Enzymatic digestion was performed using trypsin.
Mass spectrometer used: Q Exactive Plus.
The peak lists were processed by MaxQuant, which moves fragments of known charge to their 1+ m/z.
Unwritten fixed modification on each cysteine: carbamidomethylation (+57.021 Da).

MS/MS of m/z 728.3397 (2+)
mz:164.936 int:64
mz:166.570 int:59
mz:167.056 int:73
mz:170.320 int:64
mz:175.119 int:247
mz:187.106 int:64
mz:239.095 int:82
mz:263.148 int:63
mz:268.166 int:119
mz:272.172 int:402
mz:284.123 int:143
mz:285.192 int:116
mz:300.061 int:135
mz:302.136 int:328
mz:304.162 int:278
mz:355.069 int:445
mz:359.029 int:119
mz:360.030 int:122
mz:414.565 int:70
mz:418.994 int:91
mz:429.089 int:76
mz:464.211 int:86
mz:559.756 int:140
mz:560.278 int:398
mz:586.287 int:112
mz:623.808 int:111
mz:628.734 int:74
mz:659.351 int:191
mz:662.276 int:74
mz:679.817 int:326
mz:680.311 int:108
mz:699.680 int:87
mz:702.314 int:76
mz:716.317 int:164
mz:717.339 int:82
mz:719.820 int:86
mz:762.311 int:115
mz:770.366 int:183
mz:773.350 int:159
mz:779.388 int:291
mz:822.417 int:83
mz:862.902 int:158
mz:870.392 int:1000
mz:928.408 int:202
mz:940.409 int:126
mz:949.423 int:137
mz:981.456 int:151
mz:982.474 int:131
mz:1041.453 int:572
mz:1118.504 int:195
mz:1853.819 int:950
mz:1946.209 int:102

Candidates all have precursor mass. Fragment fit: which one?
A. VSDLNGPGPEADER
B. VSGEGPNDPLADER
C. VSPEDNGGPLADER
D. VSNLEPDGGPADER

The answer is VSDLNGPGPEADER, option A. b and y ions matched in the spectrum: 10 for A, 3 for B, 3 for C and 3 for D.

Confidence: very strong, 99%
Fragment assignments: [(175.119, "y1+"), (187.106, "b2+"), (284.123, "b3-H2O+"), (302.136, "b3+"), (304.162, "y2+"), (464.211, "y9++"), (586.287, "b6+"), (716.317, "y6+"), (719.820, "precursor-NH3++"), (773.350, "y7+"), (870.392, "y8+"), (949.423, "b10-NH3+"), (1041.453, "y10+")]